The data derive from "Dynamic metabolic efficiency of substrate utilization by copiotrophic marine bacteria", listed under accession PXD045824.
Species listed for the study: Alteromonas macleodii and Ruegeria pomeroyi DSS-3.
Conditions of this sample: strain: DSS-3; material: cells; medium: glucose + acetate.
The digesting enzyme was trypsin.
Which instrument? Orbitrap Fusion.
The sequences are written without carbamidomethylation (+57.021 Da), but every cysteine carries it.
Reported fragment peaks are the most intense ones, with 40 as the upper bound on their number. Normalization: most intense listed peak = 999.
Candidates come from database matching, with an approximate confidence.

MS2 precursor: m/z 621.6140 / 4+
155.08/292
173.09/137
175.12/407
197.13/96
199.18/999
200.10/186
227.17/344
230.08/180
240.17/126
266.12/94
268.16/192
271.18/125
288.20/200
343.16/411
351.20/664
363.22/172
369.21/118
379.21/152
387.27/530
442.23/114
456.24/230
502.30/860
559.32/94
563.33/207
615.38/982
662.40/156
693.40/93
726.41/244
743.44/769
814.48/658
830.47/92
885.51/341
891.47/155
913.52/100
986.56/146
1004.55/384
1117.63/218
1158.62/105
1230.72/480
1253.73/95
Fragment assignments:
- 175.12: y1 +R
- 288.20: y2 +I
- 387.27: y3 +V
- 502.30: y4 +D
- 615.38: y5 +L
- 743.44: y6 +Q
- 814.48: y7 +A
- 885.51: y8 +A
- 986.56: y9 +T
- 1253.73: y12 +PGL
- 227.17: b2 +LI
- 456.24: b4 +ND
- 1117.63: b11
- 559.32: b11 2+
- 1230.72: b12 +L
- 271.18: y2-NH3
- 726.41: y6-NH3
- 363.22: y6-H2O 2+
- 199.18: a2
- 155.08: internal PG
- 173.09: internal TA
- 200.10: internal AQ
- 230.08: internal ND
- 266.12: internal GHA
- 268.16: internal LPG
- 343.16: internal IND
- 369.21: internal PGLT
- 379.21: internal ALGH
- 442.23: internal NDLV
Candidate peptides:
- LINDLVALGHALPGLTAAQLDVIR - secure
Mods: none | Cleavages seen: 13 of 23 | Precursor neutral mass: 2482.427 Da | Stretches of unproven order: N3-D4, L5-A11, P13-L15